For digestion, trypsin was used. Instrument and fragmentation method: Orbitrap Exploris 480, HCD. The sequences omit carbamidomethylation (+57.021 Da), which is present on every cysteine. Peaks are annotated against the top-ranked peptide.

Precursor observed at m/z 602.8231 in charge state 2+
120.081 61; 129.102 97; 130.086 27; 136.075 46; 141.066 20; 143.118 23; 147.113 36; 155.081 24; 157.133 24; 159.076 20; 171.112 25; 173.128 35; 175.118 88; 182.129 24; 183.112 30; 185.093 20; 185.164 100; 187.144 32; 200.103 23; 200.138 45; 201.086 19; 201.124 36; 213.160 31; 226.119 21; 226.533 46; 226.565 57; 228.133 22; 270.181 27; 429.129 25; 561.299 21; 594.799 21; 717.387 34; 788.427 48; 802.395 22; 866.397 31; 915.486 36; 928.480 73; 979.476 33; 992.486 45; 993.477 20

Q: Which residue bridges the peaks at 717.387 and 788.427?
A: The residue matching the gap of 71.040 is alanine (A), residue mass 71.037.

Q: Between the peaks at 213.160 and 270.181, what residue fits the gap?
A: The step is 57.021; glycine (G) has residue mass 57.021 and matches it.

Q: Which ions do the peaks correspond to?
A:
y1: 175.118
a2: 185.164
b2: 213.160
int AGV: 228.133
b3: 270.181
y5: 561.299
y7: 717.387
y8: 788.427
y10-CH4SO: 928.480
y10: 992.486

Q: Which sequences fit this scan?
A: VLGM[+15.9949]AGVLDSAR, very high